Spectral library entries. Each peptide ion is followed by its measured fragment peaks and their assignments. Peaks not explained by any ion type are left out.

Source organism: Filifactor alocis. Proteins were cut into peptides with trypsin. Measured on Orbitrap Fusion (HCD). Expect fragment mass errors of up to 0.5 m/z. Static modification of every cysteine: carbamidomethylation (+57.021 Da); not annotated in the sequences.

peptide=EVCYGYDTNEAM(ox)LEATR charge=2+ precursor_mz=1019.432
<peaks>
175.0  0.11 = y1
201.1  0.30 = a2
276.1  0.20 = y2
347.1  0.48 = y3
371.0  1.00 = b3-H2O
389.2  0.64 = b3
390.1  0.08 = b3 M+1
476.4  0.45 = y4
524.2  0.12 = a4
534.2  0.31 = b4-H2O
589.3  0.23 = y5
591.2  0.35 = b5-H2O
609.2  0.08 = b5
736.3  0.31 = y6
807.3  0.31 = y7
825.4  0.15 = y14++
936.3  0.29 = y8
937.4  0.16 = y8 M+1
988.2  0.13 = b8
1033.4  0.14 = y9-NH3
1050.4  0.65 = y9
1051.3  0.13 = y9 M+1
1151.3  0.36 = y10
1214.3  0.11 = b10-NH3
1249.4  0.12 = y11-NH3
1250.4  0.09 = y11-NH3 M+1
1266.5  0.89 = y11
1267.3  0.46 = y11 M+1
1412.5  0.20 = y12-NH3
1429.5  0.22 = y12
1430.4  0.25 = y12 M+1
1486.6  0.91 = y13
1487.5  0.91 = y13 M+1
1649.6  0.22 = y14
</peaks>
Confidence in the match: 99%

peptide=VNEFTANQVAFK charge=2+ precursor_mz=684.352
<peaks>
147.0  0.22 = y1
186.1  0.15 = a2
197.0  0.33 = b2-NH3
214.0  0.60 = b2
294.1  0.21 = y2
326.1  0.19 = b3-NH3
343.1  0.62 = b3
365.3  0.34 = y3
462.3  0.09 = a4
464.3  0.22 = y4
473.1  0.10 = b4-NH3
574.1  0.22 = b5-NH3
575.2  0.08 = b5-NH3 M+1
592.3  0.09 = y5
706.4  0.36 = y6
707.3  0.13 = y6 M+1
777.4  0.58 = y7
778.5  0.21 = y7 M+1
878.4  1.00 = y8
879.3  0.40 = y8 M+1
1007.5  0.10 = y9-H2O
1025.5  0.60 = y9
1026.4  0.32 = y9 M+1
1136.5  0.13 = y10-H2O
1137.3  0.10 = y10-H2O M+1
1154.5  0.39 = y10
1155.3  0.19 = y10 M+1
</peaks>
Confidence in the match: 99%

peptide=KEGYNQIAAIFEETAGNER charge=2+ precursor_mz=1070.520
<peaks>
175.0  0.14 = y1
475.2  0.20 = y4
574.3  0.19 = b5-H2O or y10-H2O++
647.3  0.14 = y6
703.3  0.14 = b6-NH3
720.1  0.19 = b6
776.3  0.25 = y7
777.3  0.10 = y7 M+1
805.3  0.14 = a7
833.4  0.20 = b7
904.3  0.22 = b8
905.4  0.26 = y8
942.1  0.10 = y17++
958.3  0.10 = b9-NH3
1052.3  1.00 = y9
1061.6  0.60 = prec-H2O++
1062.4  0.61 = prec-NH3++
1088.4  0.31 = b10
1089.4  0.25 = b10 M+1
1165.4  0.62 = y10
1166.4  0.32 = y10 M+1
1236.5  0.43 = y11
1237.5  0.29 = y11 M+1
1307.4  0.90 = y12
1308.5  0.56 = y12 M+1
1364.6  0.17 = b12
1420.6  0.36 = y13
1421.6  0.22 = y13 M+1
1662.7  0.16 = y15
1663.7  0.11 = y15 M+1
</peaks>
Confidence in the match: 99%